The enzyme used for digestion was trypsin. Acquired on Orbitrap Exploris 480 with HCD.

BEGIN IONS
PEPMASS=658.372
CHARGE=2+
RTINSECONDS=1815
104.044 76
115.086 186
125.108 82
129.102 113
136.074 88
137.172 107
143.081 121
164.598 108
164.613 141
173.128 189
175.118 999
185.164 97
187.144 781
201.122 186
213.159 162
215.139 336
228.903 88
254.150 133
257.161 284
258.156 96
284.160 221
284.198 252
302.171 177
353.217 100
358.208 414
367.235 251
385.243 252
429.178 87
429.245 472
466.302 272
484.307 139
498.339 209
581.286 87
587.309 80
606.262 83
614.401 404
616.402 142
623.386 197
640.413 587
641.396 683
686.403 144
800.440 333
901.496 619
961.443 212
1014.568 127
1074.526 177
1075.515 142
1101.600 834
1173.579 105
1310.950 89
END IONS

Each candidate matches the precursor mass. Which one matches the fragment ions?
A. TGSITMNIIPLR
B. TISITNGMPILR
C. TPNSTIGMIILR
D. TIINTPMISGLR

B; TISITNGMPILR.

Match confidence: high
What each peak is: y1 (175.118), y10 (1101.600), a2 (187.144), y8 (901.496), b2 (215.139), y7 (800.440), b3-H2O (284.160), y4 (498.339), b3 (302.171), y6 (686.403), y9 (1014.568)